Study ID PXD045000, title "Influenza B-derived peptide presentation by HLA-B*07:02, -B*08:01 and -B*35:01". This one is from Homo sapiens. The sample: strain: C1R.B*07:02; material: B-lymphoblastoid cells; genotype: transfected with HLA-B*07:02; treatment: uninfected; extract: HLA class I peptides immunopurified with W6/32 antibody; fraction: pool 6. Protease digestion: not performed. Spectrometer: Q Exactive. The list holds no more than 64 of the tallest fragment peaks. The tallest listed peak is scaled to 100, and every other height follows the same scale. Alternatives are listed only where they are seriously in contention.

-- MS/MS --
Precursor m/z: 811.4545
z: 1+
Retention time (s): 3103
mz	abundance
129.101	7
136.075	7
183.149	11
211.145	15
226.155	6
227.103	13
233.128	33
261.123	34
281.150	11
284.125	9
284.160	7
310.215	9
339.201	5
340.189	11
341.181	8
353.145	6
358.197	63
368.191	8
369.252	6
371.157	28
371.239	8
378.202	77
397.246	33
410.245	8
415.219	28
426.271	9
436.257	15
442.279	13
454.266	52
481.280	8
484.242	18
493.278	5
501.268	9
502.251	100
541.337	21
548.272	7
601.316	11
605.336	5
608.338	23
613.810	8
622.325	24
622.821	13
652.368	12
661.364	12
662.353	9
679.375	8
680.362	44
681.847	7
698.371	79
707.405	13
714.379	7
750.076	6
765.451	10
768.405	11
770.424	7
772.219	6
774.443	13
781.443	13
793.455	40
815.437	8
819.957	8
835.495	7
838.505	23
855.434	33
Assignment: LPVSGPEL
Confidence in the match: 99%
Modifications: none | Chemical formula: C37H62N8O12 | Monoisotopic mass: 810.4487 Da | Share of listed intensity explained: 54% | Backbone bonds with an ion: 6 of 7 | Precursor neutral mass: 810.447 Da | Residues whose order the peaks leave open: P6-E7
Peak identities: {"y3 +PEL": 358.197, "y4 +G": 415.219, "y5 +S": 502.251, "y6 +V": 601.316, "y7 +P": 698.371, "b2 +LP": 211.145, "b3 +V": 310.215, "b4 +S": 397.246, "b5 +G": 454.266, "b7 +PE": 680.362, "y3-H2O": 340.189, "y5-H2O": 484.242, "b5-H2O": 436.257, "b7-H2O": 662.353, "a2": 183.149, "a4": 369.252, "a5": 426.271, "a7": 652.368, "prec-H2O": 793.455, "internal PE": 227.103, "internal GPE": 284.125, "internal PVS": 284.160, "internal PVSG": 341.181, "internal SGPE": 371.157}